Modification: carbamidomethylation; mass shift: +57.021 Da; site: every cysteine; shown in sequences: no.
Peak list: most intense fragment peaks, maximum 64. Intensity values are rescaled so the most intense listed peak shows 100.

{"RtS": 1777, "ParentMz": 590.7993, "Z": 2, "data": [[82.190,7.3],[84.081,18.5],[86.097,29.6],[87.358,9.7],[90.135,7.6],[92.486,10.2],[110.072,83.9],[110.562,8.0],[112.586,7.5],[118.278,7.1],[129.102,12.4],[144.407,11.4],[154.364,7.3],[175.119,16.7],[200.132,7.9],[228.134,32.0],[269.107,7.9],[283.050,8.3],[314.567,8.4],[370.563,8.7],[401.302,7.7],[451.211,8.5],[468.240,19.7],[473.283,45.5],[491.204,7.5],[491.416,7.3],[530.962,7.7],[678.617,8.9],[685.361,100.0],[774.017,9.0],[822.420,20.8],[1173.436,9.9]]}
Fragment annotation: imm. L/I (86.10); imm. H (110.07); y_1 (175.12); b_2 (228.13); internal MH (269.11); y_5 (473.28); y_7 (685.36); y_8 (822.42)
Sequence: LNMHPDGGIAR
Assignment confidence: 99%
Alternatives: -
Mods: none
Formula: C49H81N17O15S
Theoretical neutral mass: 1179.5819 Da
Mass error: +1.8 ppm
Intensity explained: 60%
Protein: Allantoate amidinohydrolase (S4W3N7)
Protein positions: 183-193
Organism: Sparus aurata
Measured neutral mass: 1179.584 Da
Stretches of unproven order: L1-N2, P5-D6, G7-A10

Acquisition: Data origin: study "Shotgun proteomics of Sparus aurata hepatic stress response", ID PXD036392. This sample is of Sparus aurata origin. Conditions of this sample: material: liver; trial: net handling; time: 45 days. Protease for the digest: trypsin. Recorded on Q Exactive.